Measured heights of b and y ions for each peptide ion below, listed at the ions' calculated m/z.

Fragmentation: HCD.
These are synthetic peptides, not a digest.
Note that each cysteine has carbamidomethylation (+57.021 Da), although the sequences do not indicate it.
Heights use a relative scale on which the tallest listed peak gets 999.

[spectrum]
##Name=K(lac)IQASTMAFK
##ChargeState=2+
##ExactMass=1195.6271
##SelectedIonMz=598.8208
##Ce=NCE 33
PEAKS
883.434 / 999 y8
755.376 / 630 y7
684.339 / 371 y6
314.207 / 345 b2
365.218 / 311 y3
294.181 / 306 y2
996.518 / 294 y9
147.113 / 280 y1
597.307 / 168 y5
496.259 / 168 y4
442.266 / 160 b3
513.303 / 45 b4
832.423 / 27 b7
1050.529 / 25 b9
903.460 / 20 b8

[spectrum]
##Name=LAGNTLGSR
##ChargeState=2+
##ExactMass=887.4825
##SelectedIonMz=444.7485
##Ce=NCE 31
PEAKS
704.369 / 999 y7
775.406 / 544 y8
185.128 / 403 b2
319.172 / 215 y3
533.304 / 178 y5
432.257 / 175 y4
175.119 / 113 y1
647.347 / 100 y6
242.150 / 39 b3
457.241 / 23 b5
388.206 / 16 y8^2
262.151 / 15 y2
356.193 / 14 b4
324.177 / 5 y6^2
216.632 / 5 y4^2
627.346 / 3 b7

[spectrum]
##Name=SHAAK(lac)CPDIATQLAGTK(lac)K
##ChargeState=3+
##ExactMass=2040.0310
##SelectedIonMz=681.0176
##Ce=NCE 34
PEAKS
576.335 / 999 y5
567.289 / 838 b5
505.298 / 737 y4
989.563 / 685 y9
689.419 / 651 y6
918.525 / 621 y8
347.229 / 446 y2
147.113 / 431 y1
225.098 / 332 b2
296.135 / 271 b3
367.172 / 189 b4
448.277 / 188 y3
1102.647 / 131 y10
284.148 / 126 b5^2
817.478 / 89 y7

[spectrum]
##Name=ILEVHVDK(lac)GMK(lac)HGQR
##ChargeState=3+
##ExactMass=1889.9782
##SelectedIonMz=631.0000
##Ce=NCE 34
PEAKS
718.857 / 999 y11^2
1200.579 / 564 y9
832.912 / 440 y13^2
497.258 / 415 y4
175.119 / 389 y1
227.175 / 360 b2
360.199 / 360 y3
885.436 / 334 y7
768.391 / 331 y12^2
1299.647 / 328 y10
889.454 / 318 y14^2
650.327 / 318 y10^2
1085.552 / 270 y8
543.280 / 236 y8^2
697.374 / 225 y5
356.218 / 208 b3
600.793 / 163 y9^2
249.133 / 117 y4^2
828.414 / 80 y6
592.345 / 59 b5
1194.619 / 58 b10
1063.578 / 56 b9
691.414 / 53 b6
349.191 / 49 y5^2
303.178 / 42 y2
806.441 / 41 b7
443.222 / 40 y7^2
414.711 / 36 y6^2
1436.706 / 33 y11
1394.735 / 22 b11
1006.557 / 21 b8
455.286 / 16 b4

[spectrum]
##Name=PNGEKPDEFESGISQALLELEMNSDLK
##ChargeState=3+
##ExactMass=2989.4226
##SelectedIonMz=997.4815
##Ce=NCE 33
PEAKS
1191.593 / 999 y10
1078.509 / 899 y9
949.466 / 846 y8
836.382 / 699 y7
707.339 / 424 y6
1304.677 / 415 y11
1287.549 / 393 b12
398.167 / 367 b4
843.884 / 353 b16^2
1375.714 / 351 y12
576.299 / 331 y5
1143.495 / 303 b10
644.278 / 286 b12^2
260.197 / 270 y2
1400.633 / 259 b13
212.103 / 256 b2
526.262 / 256 b5
147.113 / 253 y1
1590.804 / 213 y14
988.996 / 202 y18^2
808.365 / 187 b15^2
700.820 / 162 b13^2
867.384 / 146 b8
572.251 / 145 b10^2
462.256 / 129 y4
375.224 / 103 y3
1503.772 / 90 y13
354.173 / 87 y6^2

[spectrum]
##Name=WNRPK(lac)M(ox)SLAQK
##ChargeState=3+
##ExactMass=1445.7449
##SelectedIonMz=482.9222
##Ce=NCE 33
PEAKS
630.840 / 999 y10^2
147.113 / 921 y1
346.208 / 555 y3
546.325 / 377 y5
275.171 / 337 y2
459.293 / 179 y4
573.819 / 168 y9^2
554.283 / 152 b4
457.231 / 125 b3
693.360 / 109 y6
990.529 / 91 y8
495.768 / 72 y8^2
754.399 / 66 b5
650.827 / 47 b10^2
988.467 / 36 b7
229.119 / 32 b3^2
901.435 / 32 b6
377.703 / 31 b5^2
347.184 / 27 y6^2
230.150 / 22 y4^2

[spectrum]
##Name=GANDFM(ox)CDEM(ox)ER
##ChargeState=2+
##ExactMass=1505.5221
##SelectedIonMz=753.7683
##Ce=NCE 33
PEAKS
175.119 / 999 y1
695.266 / 621 y5
358.136 / 451 b4
580.240 / 449 y4
129.066 / 387 b2
243.109 / 271 b3
304.162 / 244 y2
451.197 / 214 y3
505.204 / 152 b5

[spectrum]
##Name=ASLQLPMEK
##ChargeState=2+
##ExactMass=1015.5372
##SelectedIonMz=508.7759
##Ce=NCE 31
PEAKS
504.249 / 999 y4
617.333 / 531 y5
159.076 / 350 b2
147.113 / 346 y1
745.391 / 284 y6
858.475 / 198 y7
276.155 / 135 y2
400.219 / 114 b4
429.741 / 86 y7^2
272.160 / 72 b3
407.196 / 65 y3
513.303 / 53 b5
945.507 / 37 y8
252.628 / 29 y4^2
741.396 / 4 b7

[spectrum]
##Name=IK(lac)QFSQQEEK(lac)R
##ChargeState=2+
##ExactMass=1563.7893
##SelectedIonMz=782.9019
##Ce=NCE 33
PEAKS
1251.596 / 999 y9
1123.538 / 831 y8
976.469 / 637 y7
314.207 / 513 b2
442.266 / 203 b3
761.379 / 201 y5
375.235 / 176 y2
889.437 / 140 y6
633.320 / 138 y4
175.119 / 137 y1
504.278 / 92 y3
726.360 / 57 y10^2
1451.713 / 43 y10
589.334 / 35 b4
932.484 / 17 b7

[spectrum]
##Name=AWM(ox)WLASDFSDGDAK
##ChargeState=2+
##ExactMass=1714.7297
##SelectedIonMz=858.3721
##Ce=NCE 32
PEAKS
1012.422 / 999 y10
258.124 / 661 b2
390.198 / 517 y4
405.159 / 508 b3
592.257 / 449 y6
147.113 / 386 y1
218.150 / 359 y2
941.385 / 269 y9
739.326 / 264 y7
1125.506 / 257 y11
977.419 / 230 b8
505.225 / 176 y5
1311.585 / 159 y12
704.323 / 152 b5
862.392 / 148 b7
591.238 / 133 b4
333.177 / 79 y3

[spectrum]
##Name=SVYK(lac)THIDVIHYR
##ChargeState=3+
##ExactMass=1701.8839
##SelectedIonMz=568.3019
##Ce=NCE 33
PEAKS
758.899 / 999 y11^2
802.421 / 657 y6
915.505 / 455 y7
1153.611 / 398 y9
526.785 / 352 y8^2
677.367 / 351 y10^2
475.241 / 349 y3
687.394 / 348 y5
1052.564 / 322 y8
187.108 / 313 b2
577.309 / 310 y9^2
175.119 / 244 y1
326.171 / 239 b5^2
588.325 / 200 y4
338.182 / 155 y2
238.124 / 52 y3^2
294.666 / 29 y4^2
651.335 / 23 b5
1016.505 / 23 b8
344.200 / 22 y5^2
901.478 / 21 b7